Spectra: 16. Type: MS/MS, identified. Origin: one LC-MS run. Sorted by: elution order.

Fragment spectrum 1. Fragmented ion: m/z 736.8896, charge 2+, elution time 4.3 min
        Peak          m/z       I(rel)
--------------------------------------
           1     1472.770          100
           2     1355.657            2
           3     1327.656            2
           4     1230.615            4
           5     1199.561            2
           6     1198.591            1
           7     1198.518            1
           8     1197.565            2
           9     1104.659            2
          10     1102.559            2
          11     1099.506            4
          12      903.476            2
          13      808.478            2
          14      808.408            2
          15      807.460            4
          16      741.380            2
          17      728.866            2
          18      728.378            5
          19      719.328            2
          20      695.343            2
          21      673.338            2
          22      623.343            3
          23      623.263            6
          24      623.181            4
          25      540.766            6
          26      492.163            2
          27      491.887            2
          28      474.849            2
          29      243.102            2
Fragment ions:
* 695.343 = b7-NH3
* 728.378 = prec-NH3^2+
* 903.476 = y8
* 1099.506 = b10
* 1102.559 = y10
* 1198.591 = b11
* 1230.615 = y11
* 1327.656 = y12-NH3
* 1472.770 = prec
Likeliest peptide: KNQQAAAEEEVKK
Confidence: fairly confident, 90%
Chemical formula: C61H105N19O23
Theoretical neutral mass: 1471.7631 Da
Precursor mass error: +1.1 ppm
Cleavages seen: 5 of 12

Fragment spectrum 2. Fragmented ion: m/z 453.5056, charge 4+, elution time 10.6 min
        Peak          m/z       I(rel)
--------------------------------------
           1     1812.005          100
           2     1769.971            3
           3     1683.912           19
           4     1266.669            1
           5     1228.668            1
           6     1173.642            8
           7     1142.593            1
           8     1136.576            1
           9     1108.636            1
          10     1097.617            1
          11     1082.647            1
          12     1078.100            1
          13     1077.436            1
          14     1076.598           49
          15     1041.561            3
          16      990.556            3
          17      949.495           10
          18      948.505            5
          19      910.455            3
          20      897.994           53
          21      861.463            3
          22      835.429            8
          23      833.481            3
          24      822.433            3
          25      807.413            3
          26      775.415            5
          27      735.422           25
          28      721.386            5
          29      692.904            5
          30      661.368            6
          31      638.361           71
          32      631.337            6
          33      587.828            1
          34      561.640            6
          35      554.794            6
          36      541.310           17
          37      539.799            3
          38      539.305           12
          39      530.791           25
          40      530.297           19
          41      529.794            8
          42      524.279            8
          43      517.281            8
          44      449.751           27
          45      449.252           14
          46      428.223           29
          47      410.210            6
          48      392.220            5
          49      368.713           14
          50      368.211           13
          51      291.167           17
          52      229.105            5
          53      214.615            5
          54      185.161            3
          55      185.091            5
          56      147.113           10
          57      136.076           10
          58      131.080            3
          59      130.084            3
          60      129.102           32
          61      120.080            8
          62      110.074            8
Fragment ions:
* 110.074 = imm H
* 129.102 = y1-H2O
* 130.084 = y1-NH3
* 136.076 = imm Y
* 147.113 = y1
* 185.091 = internal SP
* 214.615 = y4^2+
* 291.167 = y3
* 368.211 = y7^2+
* 410.210 = y4-H2O
* 428.223 = y4
* 449.252 = prec-NH3^4+
* 524.279 = y5-NH3
* 529.794 = b9-H2O^2+
* 541.310 = y5
* 561.640 = y15^3+
* 638.361 = y6
* 735.422 = y7
* 822.433 = y8
* 1076.598 = b9
* 1173.642 = b10
Likeliest peptide: KLIRPMYSSPPIHGSK
Confidence: confident, 99%
Chemical formula: C82H135N23O21S
Theoretical neutral mass: 1809.9924 Da
Precursor mass error: +0.5 ppm
Cleavages seen: 8 of 15

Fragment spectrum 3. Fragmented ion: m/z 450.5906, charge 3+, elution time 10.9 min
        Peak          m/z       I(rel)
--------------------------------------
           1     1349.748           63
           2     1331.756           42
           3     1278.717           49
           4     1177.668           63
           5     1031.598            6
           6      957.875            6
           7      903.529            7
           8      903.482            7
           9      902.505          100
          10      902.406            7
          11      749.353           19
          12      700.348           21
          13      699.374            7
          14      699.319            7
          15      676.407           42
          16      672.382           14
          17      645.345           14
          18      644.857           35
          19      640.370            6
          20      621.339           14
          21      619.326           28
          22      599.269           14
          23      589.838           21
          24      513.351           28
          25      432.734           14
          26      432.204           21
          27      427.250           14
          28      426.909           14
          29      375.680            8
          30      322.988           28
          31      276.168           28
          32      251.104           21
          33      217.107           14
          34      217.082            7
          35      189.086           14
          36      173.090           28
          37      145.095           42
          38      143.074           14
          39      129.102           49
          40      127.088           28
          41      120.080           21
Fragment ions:
* 120.080 = imm F
* 129.102 = y1-H2O
* 145.095 = a2
* 173.090 = b2
* 426.909 = y10^3+
* 513.351 = y4
* 676.407 = y5
* 902.505 = y7
* 1177.668 = y9
* 1278.717 = y10
* 1349.748 = prec
Likeliest peptide: ATFKPEYIRPK
Confidence: confident, 98%
Chemical formula: C64H100N16O16
Theoretical neutral mass: 1348.7503 Da
Precursor mass error: -0.3 ppm
Cleavages seen: 5 of 10

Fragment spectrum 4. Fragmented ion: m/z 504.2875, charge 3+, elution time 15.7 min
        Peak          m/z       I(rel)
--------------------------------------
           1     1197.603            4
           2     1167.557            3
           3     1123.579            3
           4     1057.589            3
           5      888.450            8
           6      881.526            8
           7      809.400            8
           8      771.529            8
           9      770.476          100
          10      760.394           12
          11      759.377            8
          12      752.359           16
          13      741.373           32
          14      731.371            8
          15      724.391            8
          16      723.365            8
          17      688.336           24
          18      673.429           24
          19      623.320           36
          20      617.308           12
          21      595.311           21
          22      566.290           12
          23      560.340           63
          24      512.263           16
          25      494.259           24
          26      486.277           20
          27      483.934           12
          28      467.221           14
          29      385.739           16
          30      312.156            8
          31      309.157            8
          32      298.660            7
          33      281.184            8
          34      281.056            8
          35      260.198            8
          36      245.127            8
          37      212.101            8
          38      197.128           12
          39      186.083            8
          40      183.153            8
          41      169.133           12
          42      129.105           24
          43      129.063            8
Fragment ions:
* 169.133 = a2
* 197.128 = b2
* 312.156 = b3
* 385.739 = y7^2+
* 494.259 = b5-H2O
* 512.263 = b5
* 560.340 = y5
* 595.311 = b6-H2O
* 673.429 = y6
* 723.365 = b7-H2O
* 741.373 = b7
* 770.476 = y7
* 881.526 = y8-NH3
Likeliest peptide: PVDSITQPIADKVK
Confidence: fairly confident, 90%
Chemical formula: C67H115N17O22
Theoretical neutral mass: 1509.8403 Da
Precursor mass error: +0.3 ppm
Cleavages seen: 6 of 13

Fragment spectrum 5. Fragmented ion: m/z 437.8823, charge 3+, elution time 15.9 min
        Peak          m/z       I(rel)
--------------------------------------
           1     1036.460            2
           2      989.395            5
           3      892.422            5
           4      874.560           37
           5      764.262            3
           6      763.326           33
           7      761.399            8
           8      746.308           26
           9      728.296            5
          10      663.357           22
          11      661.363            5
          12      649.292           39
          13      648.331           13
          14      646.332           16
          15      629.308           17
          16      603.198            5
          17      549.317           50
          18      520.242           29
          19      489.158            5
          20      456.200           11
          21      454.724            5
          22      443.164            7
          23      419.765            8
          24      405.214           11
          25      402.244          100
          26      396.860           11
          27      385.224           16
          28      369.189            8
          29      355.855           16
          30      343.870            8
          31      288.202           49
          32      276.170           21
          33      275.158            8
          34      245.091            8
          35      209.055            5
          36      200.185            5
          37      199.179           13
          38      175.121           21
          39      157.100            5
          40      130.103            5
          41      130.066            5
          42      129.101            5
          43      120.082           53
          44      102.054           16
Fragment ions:
* 102.054 = imm E
* 120.082 = imm F
* 175.121 = y1
* 275.158 = y4^2+
* 276.170 = b2
* 288.202 = y2
* 385.224 = y3-NH3
* 402.244 = y3
* 405.214 = b3
* 520.242 = b4
* 549.317 = y4
* 646.332 = y5-NH3
* 649.292 = b5
* 663.357 = y5
* 746.308 = b6-NH3
* 763.326 = b6
* 1036.460 = y8
Likeliest peptide: KFEDENFNIR
Confidence: confident, 99%
Chemical formula: C58H86N16O19
Theoretical neutral mass: 1310.6255 Da
Precursor mass error: -0.3 ppm
Cleavages seen: 8 of 9

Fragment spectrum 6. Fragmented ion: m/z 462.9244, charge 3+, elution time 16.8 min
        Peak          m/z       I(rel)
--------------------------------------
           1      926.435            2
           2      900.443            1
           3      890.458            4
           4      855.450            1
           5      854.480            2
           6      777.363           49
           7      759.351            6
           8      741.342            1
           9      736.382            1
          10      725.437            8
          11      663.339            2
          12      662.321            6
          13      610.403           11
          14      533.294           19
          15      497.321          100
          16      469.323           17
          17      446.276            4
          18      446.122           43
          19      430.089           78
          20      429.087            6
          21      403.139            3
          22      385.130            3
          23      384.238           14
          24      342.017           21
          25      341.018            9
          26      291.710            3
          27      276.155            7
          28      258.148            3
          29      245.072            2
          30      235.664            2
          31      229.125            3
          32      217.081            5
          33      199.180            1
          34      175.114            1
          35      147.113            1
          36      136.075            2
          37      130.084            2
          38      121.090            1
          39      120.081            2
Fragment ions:
* 130.084 = y1-NH3
* 147.113 = y1
* 258.148 = y2-H2O
* 276.155 = y2
* 384.238 = b3
* 469.323 = a4
* 497.321 = b4
* 533.294 = y5
* 610.403 = b5
* 725.437 = b6
* 759.351 = y7-H2O
* 777.363 = y7
* 854.480 = b7
* 890.458 = y8
Likeliest peptide: RLNLIDEASVEK
Confidence: confident, 99%
Chemical formula: C59H103N17O21
Theoretical neutral mass: 1385.7514 Da
Precursor mass error: -0.1 ppm
Cleavages seen: 7 of 11

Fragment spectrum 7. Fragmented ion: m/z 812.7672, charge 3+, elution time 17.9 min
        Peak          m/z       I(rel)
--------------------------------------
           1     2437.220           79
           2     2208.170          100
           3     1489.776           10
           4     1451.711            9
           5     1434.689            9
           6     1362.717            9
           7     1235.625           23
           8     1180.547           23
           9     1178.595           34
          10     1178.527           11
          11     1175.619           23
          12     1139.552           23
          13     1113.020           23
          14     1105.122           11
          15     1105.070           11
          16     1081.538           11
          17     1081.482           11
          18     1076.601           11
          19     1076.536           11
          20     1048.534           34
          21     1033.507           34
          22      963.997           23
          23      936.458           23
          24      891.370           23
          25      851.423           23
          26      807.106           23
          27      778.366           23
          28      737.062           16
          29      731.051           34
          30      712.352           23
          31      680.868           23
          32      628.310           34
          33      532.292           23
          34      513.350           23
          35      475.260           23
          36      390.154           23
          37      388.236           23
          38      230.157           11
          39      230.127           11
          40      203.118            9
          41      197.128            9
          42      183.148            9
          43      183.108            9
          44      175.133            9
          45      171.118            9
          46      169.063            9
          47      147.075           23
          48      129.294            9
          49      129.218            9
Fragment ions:
* 513.350 = y4
* 680.868 = b13^2+
* 807.106 = prec-NH3^3+
* 963.997 = y17^2+
* 1175.619 = y10
* 1489.776 = y13
* 2208.170 = y20
Likeliest peptide: IDPAIDGHKNTVVYDDAVKLPR
Confidence: fairly confident, 90%
Chemical formula: C108H174N30O34
Theoretical neutral mass: 2435.2809 Da
Precursor mass error: -0.5 ppm
Cleavages seen: 6 of 21

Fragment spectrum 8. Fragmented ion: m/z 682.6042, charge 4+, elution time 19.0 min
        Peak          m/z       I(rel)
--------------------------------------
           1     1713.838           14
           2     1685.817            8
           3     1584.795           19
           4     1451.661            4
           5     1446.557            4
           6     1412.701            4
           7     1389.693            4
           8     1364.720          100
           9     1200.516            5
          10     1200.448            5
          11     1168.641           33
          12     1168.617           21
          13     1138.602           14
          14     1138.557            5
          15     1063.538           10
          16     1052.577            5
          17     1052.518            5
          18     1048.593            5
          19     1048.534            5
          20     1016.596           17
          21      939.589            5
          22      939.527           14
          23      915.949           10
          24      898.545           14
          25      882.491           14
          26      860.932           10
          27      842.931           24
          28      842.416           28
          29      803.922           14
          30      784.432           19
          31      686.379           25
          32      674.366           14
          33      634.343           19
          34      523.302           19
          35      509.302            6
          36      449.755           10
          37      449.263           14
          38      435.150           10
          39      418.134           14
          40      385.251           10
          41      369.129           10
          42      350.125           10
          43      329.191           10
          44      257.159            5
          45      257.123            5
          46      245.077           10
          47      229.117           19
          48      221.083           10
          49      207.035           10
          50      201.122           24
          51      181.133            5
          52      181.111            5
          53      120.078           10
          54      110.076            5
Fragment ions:
* 120.078 = imm F
* 201.122 = y2-NH3
* 257.159 = b4^2+
* 435.150 = internal FGDD
* 449.263 = b8^2+
* 634.343 = y12^2+
* 686.379 = y7
* 784.432 = b7
* 842.416 = y16^2+
* 915.949 = y17^2+
* 1168.641 = y11
Likeliest peptide: KLRDVGDLFGDDEVPEQKPSNVAAK
Confidence: fairly confident, 90%
Chemical formula: C118H191N33O41
Theoretical neutral mass: 2726.3875 Da
Precursor mass error: +0.1 ppm
Cleavages seen: 7 of 24

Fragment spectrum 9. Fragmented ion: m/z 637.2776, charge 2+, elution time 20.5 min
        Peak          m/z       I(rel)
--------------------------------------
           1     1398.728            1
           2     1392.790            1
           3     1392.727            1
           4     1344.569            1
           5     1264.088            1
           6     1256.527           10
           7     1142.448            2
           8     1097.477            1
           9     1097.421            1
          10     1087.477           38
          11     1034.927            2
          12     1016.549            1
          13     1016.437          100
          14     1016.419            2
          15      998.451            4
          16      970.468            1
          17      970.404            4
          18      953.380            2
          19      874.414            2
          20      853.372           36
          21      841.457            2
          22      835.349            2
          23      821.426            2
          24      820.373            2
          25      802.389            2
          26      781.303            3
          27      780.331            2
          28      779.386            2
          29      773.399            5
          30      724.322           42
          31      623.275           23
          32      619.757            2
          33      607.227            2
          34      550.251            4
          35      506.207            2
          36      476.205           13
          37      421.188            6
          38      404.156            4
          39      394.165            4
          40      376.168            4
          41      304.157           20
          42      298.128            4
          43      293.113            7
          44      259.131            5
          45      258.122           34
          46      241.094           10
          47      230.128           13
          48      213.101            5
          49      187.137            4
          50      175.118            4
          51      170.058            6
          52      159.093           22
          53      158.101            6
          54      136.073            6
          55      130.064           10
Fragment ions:
* 136.073 = imm Y
* 159.093 = imm W
* 175.118 = y1
* 230.128 = a2
* 258.122 = b2
* 293.113 = internal YE
* 304.157 = y2
* 421.188 = b3
* 476.205 = y4
* 623.275 = y5
* 724.322 = y6
* 780.331 = b6-H2O
* 835.349 = y7-H2O
* 853.372 = y7
* 970.404 = b8
* 1016.437 = y8
* 1087.477 = y9
Likeliest peptide: WAYETFGDER
Confidence: confident, 99%
Chemical formula: C58H76N14O19
Theoretical neutral mass: 1272.5411 Da
Precursor mass error: -0.4 ppm
Cleavages seen: 8 of 9

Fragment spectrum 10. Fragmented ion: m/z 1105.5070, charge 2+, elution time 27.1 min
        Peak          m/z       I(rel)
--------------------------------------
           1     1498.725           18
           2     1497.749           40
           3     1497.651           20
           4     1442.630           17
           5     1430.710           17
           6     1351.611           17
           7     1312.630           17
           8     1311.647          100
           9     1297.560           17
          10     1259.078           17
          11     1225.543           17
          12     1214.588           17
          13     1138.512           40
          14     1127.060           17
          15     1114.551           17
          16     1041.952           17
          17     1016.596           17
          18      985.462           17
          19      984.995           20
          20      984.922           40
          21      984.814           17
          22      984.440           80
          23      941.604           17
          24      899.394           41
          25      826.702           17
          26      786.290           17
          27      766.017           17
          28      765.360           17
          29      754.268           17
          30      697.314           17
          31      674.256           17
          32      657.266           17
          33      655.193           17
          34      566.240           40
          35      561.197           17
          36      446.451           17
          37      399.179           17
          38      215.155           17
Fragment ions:
* 566.240 = b5-H2O
* 899.394 = b7
* 984.440 = y15^2+
* 985.462 = y7
* 1214.588 = y9
* 1225.543 = b10
* 1311.647 = y10
* 1497.749 = y11
Likeliest peptide: ELPDEEWPTQYEYQNLR
Confidence: fairly confident, 90%
Chemical formula: C99H140N24O34
Theoretical neutral mass: 2208.9964 Da
Precursor mass error: +1.4 ppm
Cleavages seen: 5 of 16

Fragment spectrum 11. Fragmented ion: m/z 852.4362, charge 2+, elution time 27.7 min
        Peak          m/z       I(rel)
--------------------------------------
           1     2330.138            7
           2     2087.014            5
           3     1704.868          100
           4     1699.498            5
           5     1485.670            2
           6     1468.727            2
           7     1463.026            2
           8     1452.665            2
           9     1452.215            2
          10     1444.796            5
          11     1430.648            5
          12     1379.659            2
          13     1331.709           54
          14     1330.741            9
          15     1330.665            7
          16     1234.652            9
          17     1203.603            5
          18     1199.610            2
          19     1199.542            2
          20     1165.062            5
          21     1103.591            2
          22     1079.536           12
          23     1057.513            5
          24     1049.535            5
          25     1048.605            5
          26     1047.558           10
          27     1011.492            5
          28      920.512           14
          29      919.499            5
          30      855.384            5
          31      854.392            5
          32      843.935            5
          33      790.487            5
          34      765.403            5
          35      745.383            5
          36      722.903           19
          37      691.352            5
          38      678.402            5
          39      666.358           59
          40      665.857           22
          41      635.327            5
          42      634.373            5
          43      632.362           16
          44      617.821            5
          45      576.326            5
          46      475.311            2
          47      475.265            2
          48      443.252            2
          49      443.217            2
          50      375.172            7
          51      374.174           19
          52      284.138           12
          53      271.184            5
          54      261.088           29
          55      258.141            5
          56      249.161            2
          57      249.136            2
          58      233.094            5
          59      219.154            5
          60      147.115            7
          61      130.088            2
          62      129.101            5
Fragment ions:
* 129.101 = y1-H2O
* 130.088 = y1-NH3
* 147.115 = y1
* 233.094 = a2
* 261.088 = b2
* 374.174 = b3
* 576.326 = y5
* 665.857 = y11^2+
* 843.935 = prec-NH3^2+
* 919.499 = y8
* 1047.558 = y9
* 1330.665 = y11
Likeliest peptide: MELPWQELTTAEKK
Confidence: fairly confident, 90%
Chemical formula: C76H122N18O24S
Theoretical neutral mass: 1702.8600 Da
Precursor mass error: -1.3 ppm
Cleavages seen: 6 of 13

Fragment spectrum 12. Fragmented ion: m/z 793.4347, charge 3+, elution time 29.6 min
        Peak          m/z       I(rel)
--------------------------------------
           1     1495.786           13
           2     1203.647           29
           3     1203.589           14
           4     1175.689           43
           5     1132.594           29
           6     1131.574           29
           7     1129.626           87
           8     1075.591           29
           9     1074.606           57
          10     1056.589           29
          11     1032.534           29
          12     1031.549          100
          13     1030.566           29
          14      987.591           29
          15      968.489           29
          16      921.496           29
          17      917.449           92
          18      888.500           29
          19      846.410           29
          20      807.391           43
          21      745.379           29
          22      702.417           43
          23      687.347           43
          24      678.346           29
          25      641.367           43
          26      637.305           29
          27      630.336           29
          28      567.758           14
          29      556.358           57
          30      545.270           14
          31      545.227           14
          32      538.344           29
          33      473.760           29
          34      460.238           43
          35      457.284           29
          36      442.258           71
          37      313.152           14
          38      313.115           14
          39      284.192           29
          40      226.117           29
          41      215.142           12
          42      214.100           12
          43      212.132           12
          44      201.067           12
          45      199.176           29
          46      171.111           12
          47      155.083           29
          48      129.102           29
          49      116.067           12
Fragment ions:
* 129.102 = y1-H2O
* 687.347 = b14-H2O^2+
* 702.417 = y6
* 987.591 = y9
* 1031.549 = b10
* 1056.589 = y10-H2O
* 1074.606 = y10
* 1132.594 = b11
* 1203.647 = b12
Likeliest peptide: KAANLGFTIDTATSATLQNSILK
Confidence: fairly confident, 90%
Chemical formula: C104H176N28O35
Theoretical neutral mass: 2377.2853 Da
Precursor mass error: -1.3 ppm
Cleavages seen: 6 of 22

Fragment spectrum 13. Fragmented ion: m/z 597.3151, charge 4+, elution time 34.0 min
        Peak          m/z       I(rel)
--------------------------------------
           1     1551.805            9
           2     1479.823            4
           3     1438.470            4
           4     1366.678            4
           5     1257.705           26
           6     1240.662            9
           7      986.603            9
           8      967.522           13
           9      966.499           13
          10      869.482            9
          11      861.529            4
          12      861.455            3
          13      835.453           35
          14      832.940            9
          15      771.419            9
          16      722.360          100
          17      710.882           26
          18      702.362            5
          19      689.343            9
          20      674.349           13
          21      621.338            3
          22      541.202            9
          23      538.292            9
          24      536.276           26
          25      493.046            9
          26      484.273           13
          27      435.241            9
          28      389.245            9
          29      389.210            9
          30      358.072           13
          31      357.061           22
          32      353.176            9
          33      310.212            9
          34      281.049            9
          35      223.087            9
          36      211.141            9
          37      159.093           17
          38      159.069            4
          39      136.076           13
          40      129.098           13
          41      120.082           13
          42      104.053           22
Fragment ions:
* 104.053 = imm M
* 120.082 = imm F
* 136.076 = imm Y
* 159.093 = imm W
* 310.212 = internal PIV
* 353.176 = y5-NH3^2+
* 389.210 = y3
* 536.276 = y4
* 674.349 = internal PIVSNY
* 702.362 = b12-NH3^2+
* 710.882 = b12^2+
* 722.360 = y5
* 832.940 = b14^2+
* 835.453 = y6
* 966.499 = y7
* 1240.662 = b11-NH3
* 1257.705 = b11
* 1551.805 = b13
Likeliest peptide: SRDFLKPIVSNYMLWFNQK
Confidence: fairly confident, 90%
Chemical formula: C112H168N28O28S
Theoretical neutral mass: 2385.2304 Da
Precursor mass error: +0.4 ppm
Cleavages seen: 6 of 18

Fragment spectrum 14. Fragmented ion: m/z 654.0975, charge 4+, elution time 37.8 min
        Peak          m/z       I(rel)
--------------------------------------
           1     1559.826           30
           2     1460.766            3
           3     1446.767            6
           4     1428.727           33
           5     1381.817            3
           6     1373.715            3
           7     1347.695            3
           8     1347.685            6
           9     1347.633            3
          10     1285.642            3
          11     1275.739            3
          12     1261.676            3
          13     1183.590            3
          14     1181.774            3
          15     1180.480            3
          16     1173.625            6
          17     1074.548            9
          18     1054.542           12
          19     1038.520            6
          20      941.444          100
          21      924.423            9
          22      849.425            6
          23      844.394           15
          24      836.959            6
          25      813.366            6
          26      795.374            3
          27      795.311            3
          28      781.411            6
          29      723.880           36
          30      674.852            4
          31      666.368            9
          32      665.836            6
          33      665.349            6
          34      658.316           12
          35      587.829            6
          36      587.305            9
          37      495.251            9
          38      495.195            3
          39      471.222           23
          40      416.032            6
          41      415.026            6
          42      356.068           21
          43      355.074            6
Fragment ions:
* 471.222 = y7^2+
* 495.251 = y4
* 587.305 = b10^2+
* 658.316 = y5
* 665.349 = b12-H2O^2+
* 665.836 = b12-NH3^2+
* 723.880 = b13^2+
* 836.959 = b15^2+
* 844.394 = y6
* 924.423 = y7-NH3
* 941.444 = y7
* 1054.542 = y8
* 1074.548 = b9
* 1173.625 = b10
* 1347.695 = b12
* 1428.727 = b13-H2O
* 1446.767 = b13
* 1559.826 = b14
Likeliest peptide: FKEEGVREVVSSVLLPWYNSFK
Confidence: fairly confident, 90%
Chemical formula: C123H185N29O34
Theoretical neutral mass: 2612.3639 Da
Precursor mass error: -1.1 ppm
Cleavages seen: 9 of 21

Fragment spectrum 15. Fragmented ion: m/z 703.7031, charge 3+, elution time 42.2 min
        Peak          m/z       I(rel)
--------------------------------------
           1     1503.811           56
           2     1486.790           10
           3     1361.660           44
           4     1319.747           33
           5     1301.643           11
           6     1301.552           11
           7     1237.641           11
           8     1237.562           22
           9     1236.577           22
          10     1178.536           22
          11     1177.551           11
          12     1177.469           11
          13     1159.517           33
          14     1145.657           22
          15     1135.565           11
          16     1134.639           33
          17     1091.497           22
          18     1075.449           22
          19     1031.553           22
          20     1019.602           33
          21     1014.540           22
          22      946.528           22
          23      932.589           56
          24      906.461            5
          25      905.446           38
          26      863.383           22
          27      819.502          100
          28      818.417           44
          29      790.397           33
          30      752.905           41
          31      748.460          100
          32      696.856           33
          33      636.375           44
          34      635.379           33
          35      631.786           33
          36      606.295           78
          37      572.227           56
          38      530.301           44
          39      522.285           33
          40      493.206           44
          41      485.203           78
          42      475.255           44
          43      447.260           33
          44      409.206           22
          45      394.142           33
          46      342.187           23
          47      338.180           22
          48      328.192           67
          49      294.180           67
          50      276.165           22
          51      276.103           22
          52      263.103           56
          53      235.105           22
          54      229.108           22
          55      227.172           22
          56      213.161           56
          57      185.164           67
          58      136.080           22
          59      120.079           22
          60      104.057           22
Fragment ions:
* 120.079 = imm F
* 185.164 = a2
* 213.161 = b2
* 263.103 = internal DF
* 294.180 = y2
* 328.192 = b3
* 394.142 = internal DFM
* 409.206 = y3
* 447.260 = a4
* 475.255 = b4
* 485.203 = internal PSGQD
* 522.285 = y4
* 606.295 = b5
* 635.379 = y5
* 748.460 = y6
* 819.502 = y7
* 932.589 = y8
* 1019.602 = y9
* 1134.639 = y10
* 1159.517 = b11-H2O
* 1361.660 = b13
* 1486.790 = y14-NH3
* 1503.811 = y14
Likeliest peptide: VIDFMPSGQDSLALLIDFK
Confidence: confident, 99%
Chemical formula: C97H153N21O29S
Theoretical neutral mass: 2108.0864 Da
Precursor mass error: +0.5 ppm
Cleavages seen: 13 of 18

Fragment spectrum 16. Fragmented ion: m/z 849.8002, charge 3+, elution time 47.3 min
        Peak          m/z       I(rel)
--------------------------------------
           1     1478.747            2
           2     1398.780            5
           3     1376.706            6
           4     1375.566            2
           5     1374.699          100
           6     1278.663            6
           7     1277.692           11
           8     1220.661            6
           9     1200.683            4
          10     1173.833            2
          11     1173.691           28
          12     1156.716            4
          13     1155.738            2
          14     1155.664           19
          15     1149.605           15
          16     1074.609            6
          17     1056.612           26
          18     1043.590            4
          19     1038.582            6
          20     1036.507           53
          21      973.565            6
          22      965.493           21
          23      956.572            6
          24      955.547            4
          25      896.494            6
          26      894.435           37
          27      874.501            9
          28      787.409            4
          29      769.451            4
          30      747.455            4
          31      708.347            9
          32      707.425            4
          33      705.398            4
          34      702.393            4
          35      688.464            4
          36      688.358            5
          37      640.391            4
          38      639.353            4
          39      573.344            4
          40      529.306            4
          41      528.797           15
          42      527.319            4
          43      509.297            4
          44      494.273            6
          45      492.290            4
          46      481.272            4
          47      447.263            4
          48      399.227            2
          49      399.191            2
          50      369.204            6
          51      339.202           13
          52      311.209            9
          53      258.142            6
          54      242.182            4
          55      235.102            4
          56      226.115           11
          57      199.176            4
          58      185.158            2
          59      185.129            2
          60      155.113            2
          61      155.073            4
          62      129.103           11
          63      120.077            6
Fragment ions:
* 129.103 = y1-H2O
* 185.129 = internal AI
* 242.182 = b2
* 258.142 = y2-H2O
* 339.202 = internal PGAI
* 481.272 = internal PGAIAA
* 527.319 = b5
* 529.306 = b10-NH3^2+
* 640.391 = b6
* 708.347 = y6
* 747.455 = b15-H2O^2+
* 769.451 = b7-H2O
* 874.501 = b8
* 894.435 = y7
* 955.547 = b9-H2O
* 973.565 = b9
* 1036.507 = y9
* 1056.612 = b10-H2O
* 1074.609 = b10
* 1149.605 = y10
* 1155.664 = b11-H2O
* 1173.691 = b11
* 1374.699 = y13
* 1398.780 = b14
Likeliest peptide: IKPTSIFSVTVPGAIAAWVDAFEK
Confidence: fairly confident, 90%
Chemical formula: C121H187N27O33
Theoretical neutral mass: 2546.3785 Da
Precursor mass error: +0.1 ppm
Cleavages seen: 11 of 23

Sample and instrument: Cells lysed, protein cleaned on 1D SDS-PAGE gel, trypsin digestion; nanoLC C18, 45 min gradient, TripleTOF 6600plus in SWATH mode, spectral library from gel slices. Experimental condition: organism: Schwanniomyces etchellsii; strain: CECT 11406; material: yeast cells. Proteolysis: trypsin. Acquisition was done on TripleTOF 6600+.